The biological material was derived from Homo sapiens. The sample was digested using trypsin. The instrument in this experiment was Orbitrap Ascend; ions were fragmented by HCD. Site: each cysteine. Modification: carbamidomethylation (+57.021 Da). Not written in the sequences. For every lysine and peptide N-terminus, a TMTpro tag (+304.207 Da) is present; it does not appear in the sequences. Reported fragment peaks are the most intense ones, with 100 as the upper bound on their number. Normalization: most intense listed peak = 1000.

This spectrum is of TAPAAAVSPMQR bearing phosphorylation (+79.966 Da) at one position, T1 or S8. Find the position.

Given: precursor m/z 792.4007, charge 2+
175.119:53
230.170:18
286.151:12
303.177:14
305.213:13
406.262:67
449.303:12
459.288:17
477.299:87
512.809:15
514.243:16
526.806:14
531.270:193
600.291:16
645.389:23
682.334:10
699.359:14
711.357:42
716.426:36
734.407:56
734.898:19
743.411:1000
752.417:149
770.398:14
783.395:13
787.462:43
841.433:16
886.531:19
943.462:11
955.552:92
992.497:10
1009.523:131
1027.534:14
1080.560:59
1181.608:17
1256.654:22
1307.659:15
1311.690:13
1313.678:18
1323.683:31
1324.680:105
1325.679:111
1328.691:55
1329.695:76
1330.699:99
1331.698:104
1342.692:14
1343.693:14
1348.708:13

The modification lies on S8, hence TAPAAAVS(ph)PMQR. Fits S8, not T1: b(1) at 406.262, b(2) at 477.299 and b(6) at 787.462.

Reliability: high
Peaks accounted for: 175.119 is y(1), 286.151 is y(2)-17, 303.177 is y(2), 305.213 is cleaved tag, 406.262 is b(1), 449.303 is a(2), 459.288 is b(2)-18, 477.299 is b(2), 514.243 is y(4)-17, 531.270 is y(4), 600.291 is y(5)-98, 645.389 is b(4), 699.359 is y(6)-98, 716.426 is b(5), 743.411 is prec-98^2, 770.398 is y(7)-98, 783.395 is prec-18^2, 787.462 is b(6), 841.433 is y(8)-98, 886.531 is b(7), 955.552 is b(8)-98, 1009.523 is y(10)-98, 1080.560 is y(11)-98